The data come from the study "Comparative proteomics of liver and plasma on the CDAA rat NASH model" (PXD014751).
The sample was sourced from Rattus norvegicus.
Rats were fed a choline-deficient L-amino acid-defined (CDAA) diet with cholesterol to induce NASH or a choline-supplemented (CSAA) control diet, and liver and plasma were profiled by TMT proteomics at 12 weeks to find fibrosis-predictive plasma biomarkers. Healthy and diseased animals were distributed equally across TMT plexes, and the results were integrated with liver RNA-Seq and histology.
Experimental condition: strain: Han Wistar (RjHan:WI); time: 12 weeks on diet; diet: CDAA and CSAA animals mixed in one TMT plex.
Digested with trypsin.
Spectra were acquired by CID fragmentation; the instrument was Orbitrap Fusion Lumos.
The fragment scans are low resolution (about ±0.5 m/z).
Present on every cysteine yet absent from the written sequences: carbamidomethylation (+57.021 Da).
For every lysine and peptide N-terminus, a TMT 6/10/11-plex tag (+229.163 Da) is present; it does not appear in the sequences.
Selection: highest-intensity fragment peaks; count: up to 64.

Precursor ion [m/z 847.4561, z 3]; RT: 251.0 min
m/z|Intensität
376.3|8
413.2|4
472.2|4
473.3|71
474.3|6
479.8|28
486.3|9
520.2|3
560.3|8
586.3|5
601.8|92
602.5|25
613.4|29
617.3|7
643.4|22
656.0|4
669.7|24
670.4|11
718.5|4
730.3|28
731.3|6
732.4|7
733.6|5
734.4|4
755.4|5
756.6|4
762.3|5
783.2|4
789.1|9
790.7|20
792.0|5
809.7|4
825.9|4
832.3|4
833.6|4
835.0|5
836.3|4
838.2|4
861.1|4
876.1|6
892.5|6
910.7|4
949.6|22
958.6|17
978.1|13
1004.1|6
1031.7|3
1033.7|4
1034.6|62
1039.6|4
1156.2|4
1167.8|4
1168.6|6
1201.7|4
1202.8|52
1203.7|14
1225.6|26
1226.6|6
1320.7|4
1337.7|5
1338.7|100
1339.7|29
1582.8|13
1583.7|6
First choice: PDYTWFEGIPFPAFGIPK (confidence 99%)
Monoisotopic mass: 2539.3557 Da; Error: -3.6 ppm; Matched intensity: 76%; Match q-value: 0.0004; Precursor neutral mass: 2539.346 Da; Stretches of unproven order: P1-W5, P12-A13
Interpreted peaks: 376.3 y(1); 473.3 y(2); 474.3 y(2) M+1; 479.8 y(7)²⁺; 586.3 y(3); 601.8 y(9)²⁺; 613.4 b(8)²⁺; 643.4 y(4); 669.7 b(9)²⁺; 718.5 b(10)²⁺; 790.7 y(5); 792.0 b(11)²⁺; 876.1 b(13)²⁺; 892.5 b(5); 949.6 b(14)²⁺; 958.6 y(7); 978.1 b(15)²⁺; 1034.6 b(16)²⁺; 1039.6 b(6); 1168.6 b(7); 1202.8 y(9); 1203.7 y(9) M+1; 1225.6 b(8); 1226.6 b(8) M+1; 1320.7 b(9)-H2O; 1338.7 b(9); 1339.7 b(9) M+1; 1582.8 b(11); 1583.7 b(11) M+1